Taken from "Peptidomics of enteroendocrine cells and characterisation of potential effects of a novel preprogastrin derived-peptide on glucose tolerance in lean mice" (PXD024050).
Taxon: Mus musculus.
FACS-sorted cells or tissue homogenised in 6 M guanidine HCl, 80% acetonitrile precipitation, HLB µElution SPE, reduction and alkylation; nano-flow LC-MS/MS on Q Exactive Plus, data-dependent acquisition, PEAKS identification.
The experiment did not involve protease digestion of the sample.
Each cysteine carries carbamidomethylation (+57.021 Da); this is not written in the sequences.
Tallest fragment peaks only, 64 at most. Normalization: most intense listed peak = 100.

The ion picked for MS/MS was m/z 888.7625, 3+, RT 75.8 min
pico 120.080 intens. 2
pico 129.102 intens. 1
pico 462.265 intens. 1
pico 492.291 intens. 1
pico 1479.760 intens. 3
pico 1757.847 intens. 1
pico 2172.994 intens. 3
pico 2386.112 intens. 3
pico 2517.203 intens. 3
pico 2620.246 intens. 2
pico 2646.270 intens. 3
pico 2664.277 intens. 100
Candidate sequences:
  [+42.0106]-MFLTRSEYDRGVNTFSPEGRLF: possible
Assignments: immonium F (120.080); y4 (492.291); y13 (1479.760); y15 (1757.847); b18 (2172.994); b20 (2386.112); p (2664.277)